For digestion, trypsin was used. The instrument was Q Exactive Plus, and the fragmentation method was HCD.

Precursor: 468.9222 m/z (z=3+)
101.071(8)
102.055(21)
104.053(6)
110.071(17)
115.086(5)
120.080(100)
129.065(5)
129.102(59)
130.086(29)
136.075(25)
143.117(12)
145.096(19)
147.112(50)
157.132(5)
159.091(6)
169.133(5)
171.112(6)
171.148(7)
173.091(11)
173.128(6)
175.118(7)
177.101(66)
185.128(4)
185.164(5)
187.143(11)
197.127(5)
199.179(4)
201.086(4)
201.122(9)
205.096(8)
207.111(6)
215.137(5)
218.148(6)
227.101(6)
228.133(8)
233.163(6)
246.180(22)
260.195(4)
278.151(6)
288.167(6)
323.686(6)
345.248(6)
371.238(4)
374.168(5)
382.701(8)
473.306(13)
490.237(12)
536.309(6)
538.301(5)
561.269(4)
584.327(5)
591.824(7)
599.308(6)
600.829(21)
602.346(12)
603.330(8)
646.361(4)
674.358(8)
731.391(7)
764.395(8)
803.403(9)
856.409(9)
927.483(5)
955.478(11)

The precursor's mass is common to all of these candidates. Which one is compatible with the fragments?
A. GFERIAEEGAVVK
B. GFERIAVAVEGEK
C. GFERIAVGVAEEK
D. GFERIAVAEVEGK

Answer: A, GFERIAEEGAVVK. Number of matched b and y ions: 13 for A, 8 for B, 8 for C and 8 for D.

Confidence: very high
Ions assigned:
m/z 147.112: y1
m/z 246.180: y2
m/z 345.248: y3
m/z 173.128: y3^2
m/z 473.306: y5
m/z 602.346: y6
m/z 731.391: y7
m/z 536.309: y10^2
m/z 600.829: y11^2
m/z 205.096: b2
m/z 490.237: b4
m/z 674.358: b6
m/z 803.403: b7
m/z 129.102: y1-H2O
m/z 130.086: y1-NH3
m/z 591.824: y11-H2O^2
m/z 177.101: a2
m/z 646.361: a6
m/z 101.071: int GA-CO
m/z 129.065: int GA
m/z 143.117: int AV-CO
m/z 157.132: int IA-CO
m/z 171.112: int AV
m/z 173.091: int AE-CO
m/z 185.128: int IA
m/z 201.086: int AE
m/z 228.133: int GAV
m/z 102.055: imm. E
m/z 120.080: imm. F